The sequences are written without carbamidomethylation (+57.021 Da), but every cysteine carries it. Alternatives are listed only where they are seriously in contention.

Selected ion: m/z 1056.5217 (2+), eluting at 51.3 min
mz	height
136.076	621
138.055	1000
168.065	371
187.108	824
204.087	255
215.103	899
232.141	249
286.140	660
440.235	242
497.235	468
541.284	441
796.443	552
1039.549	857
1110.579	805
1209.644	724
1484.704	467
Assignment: DVAAGTLCDVAGWGVVTHAGR
Assignment confidence: near certain
Also possible: none
Formula: C90H142N28O29S; Monoisotopic mass: 2111.0218 Da; Precursor error: +3.3 ppm; Share of listed intensity explained: 76%; Cleavages seen: 10 of 20; Stretches of unproven order: D1-V2, A4-L7, C8-D9, G12-W13, G14-V16, H18-A19, G20-R21
Fragment matches:
232.141 y2
440.235 y4
541.284 y5
796.443 y8
1039.549 y10
1110.579 y11
1209.644 y12
1484.704 y14
215.103 b2
286.140 b3
497.235 b6-H2O
187.108 a2

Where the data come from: The sample under study is from Equus caballus. The sample: material: synovial fluid; health: osteochondrosis; extract: ProteoMiner low-abundance protein enrichment, on-bead tryptic digest. Protease used: trypsin. Spectra from Q Exactive.